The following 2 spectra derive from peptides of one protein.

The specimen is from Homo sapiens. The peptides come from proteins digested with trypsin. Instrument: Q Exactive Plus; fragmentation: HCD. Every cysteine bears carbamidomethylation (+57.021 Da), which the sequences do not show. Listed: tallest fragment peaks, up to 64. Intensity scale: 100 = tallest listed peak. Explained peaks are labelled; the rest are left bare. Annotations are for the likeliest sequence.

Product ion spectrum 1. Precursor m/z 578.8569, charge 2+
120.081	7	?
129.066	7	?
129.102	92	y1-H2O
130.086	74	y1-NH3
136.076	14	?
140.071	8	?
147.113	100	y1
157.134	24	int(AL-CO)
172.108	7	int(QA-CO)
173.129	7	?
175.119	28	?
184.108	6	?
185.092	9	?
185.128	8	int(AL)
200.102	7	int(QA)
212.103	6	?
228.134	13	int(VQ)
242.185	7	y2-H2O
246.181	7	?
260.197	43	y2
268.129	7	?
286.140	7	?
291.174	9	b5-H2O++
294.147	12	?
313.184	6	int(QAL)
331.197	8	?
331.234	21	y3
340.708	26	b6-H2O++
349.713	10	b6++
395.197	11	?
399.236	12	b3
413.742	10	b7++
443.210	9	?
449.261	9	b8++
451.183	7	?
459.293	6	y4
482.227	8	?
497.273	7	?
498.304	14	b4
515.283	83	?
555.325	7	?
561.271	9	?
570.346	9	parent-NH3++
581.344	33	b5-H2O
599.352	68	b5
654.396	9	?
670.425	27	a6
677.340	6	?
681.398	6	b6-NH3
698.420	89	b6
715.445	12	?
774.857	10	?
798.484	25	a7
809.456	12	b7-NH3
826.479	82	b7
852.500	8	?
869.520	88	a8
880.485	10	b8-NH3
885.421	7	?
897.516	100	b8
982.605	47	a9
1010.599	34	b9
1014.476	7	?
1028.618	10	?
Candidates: {"RLEVTVQALK": "very strong"}

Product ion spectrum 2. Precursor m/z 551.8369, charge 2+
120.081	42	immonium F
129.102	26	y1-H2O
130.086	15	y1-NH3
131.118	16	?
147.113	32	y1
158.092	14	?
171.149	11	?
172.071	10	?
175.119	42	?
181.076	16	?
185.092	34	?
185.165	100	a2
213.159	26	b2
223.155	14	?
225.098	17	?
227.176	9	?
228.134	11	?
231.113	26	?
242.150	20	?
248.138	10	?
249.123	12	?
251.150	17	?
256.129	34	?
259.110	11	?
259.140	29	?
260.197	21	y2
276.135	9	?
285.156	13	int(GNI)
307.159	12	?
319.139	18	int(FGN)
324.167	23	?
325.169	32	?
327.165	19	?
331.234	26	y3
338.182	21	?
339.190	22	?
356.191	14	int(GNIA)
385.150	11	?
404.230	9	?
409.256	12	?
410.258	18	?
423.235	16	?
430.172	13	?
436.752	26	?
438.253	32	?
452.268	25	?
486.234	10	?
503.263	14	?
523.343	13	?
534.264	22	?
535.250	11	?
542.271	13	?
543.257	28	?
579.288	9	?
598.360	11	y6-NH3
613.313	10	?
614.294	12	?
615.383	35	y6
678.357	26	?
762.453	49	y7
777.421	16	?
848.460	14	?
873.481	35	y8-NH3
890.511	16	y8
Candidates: {"VLQFGNIALK": "very strong"}

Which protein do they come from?
Myosin-14 (MYH14, Q7Z406).